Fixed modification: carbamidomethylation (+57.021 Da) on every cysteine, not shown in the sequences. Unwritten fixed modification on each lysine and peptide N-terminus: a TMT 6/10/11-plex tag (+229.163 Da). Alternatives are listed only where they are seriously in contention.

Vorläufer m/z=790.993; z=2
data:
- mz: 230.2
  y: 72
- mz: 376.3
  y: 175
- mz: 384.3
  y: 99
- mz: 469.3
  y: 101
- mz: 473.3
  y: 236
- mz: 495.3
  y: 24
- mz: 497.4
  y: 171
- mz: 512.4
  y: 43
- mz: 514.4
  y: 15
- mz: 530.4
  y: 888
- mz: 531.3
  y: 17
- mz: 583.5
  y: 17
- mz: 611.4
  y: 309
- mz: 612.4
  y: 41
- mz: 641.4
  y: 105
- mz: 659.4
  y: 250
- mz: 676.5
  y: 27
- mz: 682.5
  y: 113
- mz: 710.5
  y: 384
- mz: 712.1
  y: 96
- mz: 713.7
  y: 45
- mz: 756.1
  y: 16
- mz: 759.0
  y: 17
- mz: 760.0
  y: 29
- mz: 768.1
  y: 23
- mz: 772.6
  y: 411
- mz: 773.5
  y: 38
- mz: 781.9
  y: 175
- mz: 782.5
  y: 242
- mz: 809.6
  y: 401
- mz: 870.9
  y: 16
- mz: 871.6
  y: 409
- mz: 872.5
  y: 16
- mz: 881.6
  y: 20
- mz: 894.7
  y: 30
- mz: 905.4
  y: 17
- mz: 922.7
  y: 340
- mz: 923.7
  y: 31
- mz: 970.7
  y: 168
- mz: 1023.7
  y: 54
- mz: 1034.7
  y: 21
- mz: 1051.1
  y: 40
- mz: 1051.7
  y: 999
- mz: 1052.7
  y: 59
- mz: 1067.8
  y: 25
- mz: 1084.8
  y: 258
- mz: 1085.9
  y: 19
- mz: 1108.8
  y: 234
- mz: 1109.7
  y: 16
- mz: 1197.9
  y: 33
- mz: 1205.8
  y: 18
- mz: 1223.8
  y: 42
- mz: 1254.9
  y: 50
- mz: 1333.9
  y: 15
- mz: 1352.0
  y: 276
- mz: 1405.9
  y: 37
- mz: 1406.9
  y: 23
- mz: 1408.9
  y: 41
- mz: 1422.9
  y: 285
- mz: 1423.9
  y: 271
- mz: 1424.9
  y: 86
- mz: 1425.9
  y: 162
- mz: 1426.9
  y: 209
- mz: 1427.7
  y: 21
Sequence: PGLNVVLEGPK
Certainty: confident
Cleavages seen: 10 of 10
Source protein: Probable rRNA-processing protein EBP2 (EBNA1BP2, Q99848)
Neutral mass: 1579.971 Da
Order not shown by the fragments: none
Explained peaks:
376.3: y1
473.3: y2
530.4: y3
659.4: y4
772.6: y5
871.6: y6
970.7: y7
1084.8: y8
1197.9: y9
1254.9: y10
384.3: b2
497.4: b3
611.4: b4
710.5: b5
809.6: b6
922.7: b7
1051.7: b8
1108.8: b9
1205.8: b10
512.4: y3-18
641.4: y4-18
1067.8: y8-17
1034.7: b8-17
469.3: a3
682.5: a5
894.7: a7
1023.7: a8
781.9: parent-18(2+)
531.3: y3 isotope
612.4: b4 isotope
773.5: y5 isotope
872.5: y6 isotope
923.7: b7 isotope
1052.7: b8 isotope
1085.9: y8 isotope
1109.7: b9 isotope

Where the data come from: Species: Homo sapiens. Recorded for this sample: run type: fraction series; strain: Jurkat; material: cells; health: T-cell acute lymphoblastic leukemia cell line; time: 4 hours; tmt channels: vehicle (DMSO) x3, ALV1 1 µM, ALV2 1 µM; fraction: 16. The protein sample was treated with trypsin for digestion. Run on Orbitrap Fusion Lumos, fragmented with CID. The fragment scans are low resolution (about ±0.5 m/z).